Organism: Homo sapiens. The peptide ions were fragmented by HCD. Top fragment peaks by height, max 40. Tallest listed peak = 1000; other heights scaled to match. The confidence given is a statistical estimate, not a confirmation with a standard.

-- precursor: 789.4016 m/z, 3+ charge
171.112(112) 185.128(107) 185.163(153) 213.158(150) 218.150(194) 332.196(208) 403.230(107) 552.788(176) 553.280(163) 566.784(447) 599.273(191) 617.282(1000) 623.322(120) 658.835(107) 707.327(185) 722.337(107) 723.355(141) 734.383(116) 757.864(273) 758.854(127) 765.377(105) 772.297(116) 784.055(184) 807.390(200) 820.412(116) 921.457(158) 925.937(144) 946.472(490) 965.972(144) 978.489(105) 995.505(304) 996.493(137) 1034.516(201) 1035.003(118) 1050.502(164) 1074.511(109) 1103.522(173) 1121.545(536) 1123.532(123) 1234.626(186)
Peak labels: b2 at 171.112 | internal LA at 185.128 | y2 at 218.150 | b10²⁺ at 566.784 | b11²⁺ at 623.322 | b12²⁺ at 658.835 | y6 at 707.327 | b13²⁺ at 723.355 | b7 at 734.383 | b14-NH3²⁺ at 765.377 | y7 at 820.412 | y8 at 921.457 | y17²⁺ at 965.972 | b9-NH3 at 978.489 | b9 at 995.505 | y18²⁺ at 1034.516 | y9 at 1050.502 | y10-H2O at 1103.522 | y10 at 1121.545 | y11 at 1234.626
Leading candidate: GLQHGQLFNHLAETLSSWEAK
Chance of being right: 0.99
Precursor error: +0.6 ppm
Bonds covered: 12 of 20
From protein: E3 ubiquitin-protein ligase listerin (LTN1, O94822)
Location: 450-470
Taxon: Homo sapiens
Measured neutral mass: 2365.183 Da
Order not fixed by the main ion series: G1-L2, G5-L7, F8-N9, S16-E19, A20-K21